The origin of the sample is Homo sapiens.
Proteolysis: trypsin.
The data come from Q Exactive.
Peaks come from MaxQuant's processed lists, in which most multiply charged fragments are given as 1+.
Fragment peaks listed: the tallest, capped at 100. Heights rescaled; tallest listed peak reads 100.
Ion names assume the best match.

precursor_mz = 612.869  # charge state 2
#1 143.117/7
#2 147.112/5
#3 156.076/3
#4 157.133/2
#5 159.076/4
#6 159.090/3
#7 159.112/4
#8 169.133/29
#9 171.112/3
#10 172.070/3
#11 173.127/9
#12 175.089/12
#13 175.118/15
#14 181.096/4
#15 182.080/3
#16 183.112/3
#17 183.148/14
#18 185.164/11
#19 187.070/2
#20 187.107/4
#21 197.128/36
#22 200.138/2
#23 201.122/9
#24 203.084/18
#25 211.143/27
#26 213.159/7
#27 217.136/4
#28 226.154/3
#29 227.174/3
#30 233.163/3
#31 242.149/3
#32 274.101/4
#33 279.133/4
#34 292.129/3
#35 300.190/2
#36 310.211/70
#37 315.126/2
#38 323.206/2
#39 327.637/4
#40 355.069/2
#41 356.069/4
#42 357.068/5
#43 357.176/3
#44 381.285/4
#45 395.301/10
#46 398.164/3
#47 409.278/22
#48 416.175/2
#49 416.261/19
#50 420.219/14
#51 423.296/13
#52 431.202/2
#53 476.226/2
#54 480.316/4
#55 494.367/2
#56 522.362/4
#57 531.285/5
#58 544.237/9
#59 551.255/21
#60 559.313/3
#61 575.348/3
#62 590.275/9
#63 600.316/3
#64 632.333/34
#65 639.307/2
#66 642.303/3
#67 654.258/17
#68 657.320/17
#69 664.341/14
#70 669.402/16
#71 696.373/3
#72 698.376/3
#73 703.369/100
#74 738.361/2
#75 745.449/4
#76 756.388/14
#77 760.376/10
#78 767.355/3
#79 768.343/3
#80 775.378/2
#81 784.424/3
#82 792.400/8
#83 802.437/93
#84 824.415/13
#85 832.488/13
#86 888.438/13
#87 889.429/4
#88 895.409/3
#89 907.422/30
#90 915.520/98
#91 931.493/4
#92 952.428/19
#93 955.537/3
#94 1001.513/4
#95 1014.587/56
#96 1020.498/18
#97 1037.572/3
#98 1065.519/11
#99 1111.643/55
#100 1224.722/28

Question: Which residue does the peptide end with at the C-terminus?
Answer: That is arginine (R).

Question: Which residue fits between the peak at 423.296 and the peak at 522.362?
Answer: The gap is 99.066, which matches valine (V), residue mass 99.068.

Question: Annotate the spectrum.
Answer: 175.118: y1 +R; 416.261: y4 +VAA; 531.285: y5 +D; 632.333: y6 +T; 703.369: y7 +A; 802.437: y8 +V; 915.520: y9 +L; 1014.587: y10 +V; 1111.643: y11 +P; 211.143: b2 +IP; 310.211: b3 +V; 423.296: b4 +L; 522.362: b5 +V; 784.424: y8-H2O; 183.148: a2; 395.301: a4; 494.367: a5; 1224.722: parent; 143.117: int VA-CO; 169.133: int PV-CO; 171.112: int VA; 185.164: int VL-CO; 197.128: int PV; 213.159: int VL; 242.149: int VAA; 357.176: int DVAA; 409.278: int PVLV; 480.316: int PVLVA

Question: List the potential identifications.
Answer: IPVLVATDVAAR
Match confidence: 99%

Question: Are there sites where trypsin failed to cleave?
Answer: None were missed.

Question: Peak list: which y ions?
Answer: y1, y4, y5, y6, y7, y8, y9, y10 and y11.